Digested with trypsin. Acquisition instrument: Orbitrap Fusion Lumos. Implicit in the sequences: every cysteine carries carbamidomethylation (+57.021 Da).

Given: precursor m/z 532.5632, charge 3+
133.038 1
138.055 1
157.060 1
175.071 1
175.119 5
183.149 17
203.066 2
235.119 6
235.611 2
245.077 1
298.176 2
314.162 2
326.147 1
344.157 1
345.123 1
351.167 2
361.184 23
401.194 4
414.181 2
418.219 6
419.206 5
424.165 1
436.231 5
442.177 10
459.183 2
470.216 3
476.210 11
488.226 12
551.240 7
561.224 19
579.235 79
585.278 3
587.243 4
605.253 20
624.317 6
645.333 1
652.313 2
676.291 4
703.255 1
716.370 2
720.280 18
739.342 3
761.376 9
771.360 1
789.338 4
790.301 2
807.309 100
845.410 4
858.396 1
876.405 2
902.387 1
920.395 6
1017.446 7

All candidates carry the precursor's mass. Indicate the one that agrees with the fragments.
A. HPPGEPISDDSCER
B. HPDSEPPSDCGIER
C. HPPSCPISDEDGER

HPPSCPISDEDGER, candidate C.

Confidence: firm, 99%
Fragment ions: 175.071 int SD-CO; 175.119 y1; 203.066 int SD; 235.119 b2; 245.077 int DE; 298.176 int PIS; 314.162 b3-H2O; 344.157 y3-NH3; 345.123 int PSC; 361.184 y3; 401.194 b4-H2O; 419.206 b4; 442.177 int PPSC; 459.183 y4-NH3; 476.210 y4; 551.240 a5; 561.224 b5-H2O; 579.235 b5; 587.243 y5-H2O; 605.253 y5; 652.313 int PPSCPI; 676.291 b6; 703.255 y6-NH3; 720.280 y6; 771.360 b7-H2O; 807.309 y7; 858.396 b8-H2O; 876.405 b8; 902.387 y8-H2O; 920.395 y8; 1017.446 y9